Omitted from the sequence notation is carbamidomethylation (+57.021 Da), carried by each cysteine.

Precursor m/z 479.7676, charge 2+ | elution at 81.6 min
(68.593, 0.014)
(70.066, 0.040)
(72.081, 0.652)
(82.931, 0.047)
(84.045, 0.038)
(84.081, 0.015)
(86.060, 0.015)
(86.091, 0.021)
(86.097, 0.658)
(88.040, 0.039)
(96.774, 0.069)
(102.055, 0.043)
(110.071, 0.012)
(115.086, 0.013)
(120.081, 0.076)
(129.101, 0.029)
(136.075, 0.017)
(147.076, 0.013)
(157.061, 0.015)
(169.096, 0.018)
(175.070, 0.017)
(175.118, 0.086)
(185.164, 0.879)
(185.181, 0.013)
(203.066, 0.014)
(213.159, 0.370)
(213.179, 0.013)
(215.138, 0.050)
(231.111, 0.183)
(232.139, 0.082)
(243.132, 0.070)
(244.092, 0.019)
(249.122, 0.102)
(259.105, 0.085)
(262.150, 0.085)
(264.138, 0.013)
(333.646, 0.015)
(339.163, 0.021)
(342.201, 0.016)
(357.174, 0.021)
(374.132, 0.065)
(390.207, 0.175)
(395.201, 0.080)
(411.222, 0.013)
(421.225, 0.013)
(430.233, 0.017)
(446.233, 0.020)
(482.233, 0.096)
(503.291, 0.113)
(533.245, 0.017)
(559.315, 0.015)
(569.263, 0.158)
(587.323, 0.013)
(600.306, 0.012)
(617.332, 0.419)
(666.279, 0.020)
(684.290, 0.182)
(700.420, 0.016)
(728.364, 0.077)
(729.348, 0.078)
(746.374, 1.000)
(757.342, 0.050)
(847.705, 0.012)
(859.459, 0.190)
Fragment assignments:
- 746.374: y6
- 185.164: a2
- 86.097: immonium L/I
- 72.081: immonium V
- 617.332: y5
- 213.159: b2
- 859.459: y7
- 390.207: y3
- 503.291: y4
- 175.118: y1
- 262.150: y2
- 729.348: y6-NH3
- 728.364: y6-H2O
- 243.132: int(LE)
- 215.138: int(LE-CO)
- 102.055: immonium E
- 84.045: immonium E-H2O
- 357.174: int(LEN)
- 339.163: int(LEN-H2O)
- 244.092: int(EN)
- 430.233: y7 2+
- 342.201: b3
- 421.225: y7-H2O 2+
- 600.306: y5-NH3
What it could be:
1. VLENIQSR	99%
Monoisotopic mass: 957.5243 Da
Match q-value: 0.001
Measured neutral mass: 957.521 Da

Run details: Recorded for this sample: organism: Synechococcus; treatment: cyanophage infection. Proteolysis was carried out with trypsin. Mass spectrometer Q Exactive, fragmentation HCD.